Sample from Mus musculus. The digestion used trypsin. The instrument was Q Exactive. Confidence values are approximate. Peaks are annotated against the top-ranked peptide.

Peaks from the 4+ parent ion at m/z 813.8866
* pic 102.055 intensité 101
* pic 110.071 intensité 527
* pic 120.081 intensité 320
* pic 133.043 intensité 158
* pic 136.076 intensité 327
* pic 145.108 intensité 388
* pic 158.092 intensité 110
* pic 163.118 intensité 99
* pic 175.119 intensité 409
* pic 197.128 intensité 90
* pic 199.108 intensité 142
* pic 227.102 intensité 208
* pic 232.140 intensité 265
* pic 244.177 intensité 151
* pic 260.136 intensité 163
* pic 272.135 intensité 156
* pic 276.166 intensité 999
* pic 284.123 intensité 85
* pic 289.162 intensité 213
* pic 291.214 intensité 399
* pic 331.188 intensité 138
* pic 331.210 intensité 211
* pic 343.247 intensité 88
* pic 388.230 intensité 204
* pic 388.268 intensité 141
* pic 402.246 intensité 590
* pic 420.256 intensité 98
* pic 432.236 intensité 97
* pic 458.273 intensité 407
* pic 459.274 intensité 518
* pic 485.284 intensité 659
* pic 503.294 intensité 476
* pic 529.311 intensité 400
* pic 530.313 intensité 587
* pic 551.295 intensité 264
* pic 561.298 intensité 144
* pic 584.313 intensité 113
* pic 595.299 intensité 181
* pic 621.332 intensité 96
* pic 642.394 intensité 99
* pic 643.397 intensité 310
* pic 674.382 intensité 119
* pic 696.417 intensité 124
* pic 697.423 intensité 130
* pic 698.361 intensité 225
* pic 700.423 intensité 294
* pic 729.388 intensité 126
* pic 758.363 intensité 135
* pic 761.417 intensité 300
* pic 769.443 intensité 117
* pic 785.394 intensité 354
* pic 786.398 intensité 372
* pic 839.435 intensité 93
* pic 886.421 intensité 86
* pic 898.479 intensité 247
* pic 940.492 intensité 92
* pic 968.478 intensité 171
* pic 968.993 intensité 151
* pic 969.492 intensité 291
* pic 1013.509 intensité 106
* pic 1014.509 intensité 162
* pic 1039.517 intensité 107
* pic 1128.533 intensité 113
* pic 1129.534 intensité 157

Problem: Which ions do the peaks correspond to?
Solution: 175.119: y1 | 276.166: y2 | 561.298: y5 | 674.382: y6 | 761.417: y7 | 898.479: y8 | 968.993: y18²⁺ | 331.188: b1 | 432.236: b2 | 595.299: b3 | 758.363: b4 | 886.421: b5 | 158.092: y1-NH3 | 102.055: Imm-E | 110.071: Imm-H | 136.076: Imm-Y | 145.108: whole tag | 969.492: y18²⁺ isotope

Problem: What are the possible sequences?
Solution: [+144.1021]-WTYYQAEDDPGREQTGLEAHSLGLDTR, probability 0.99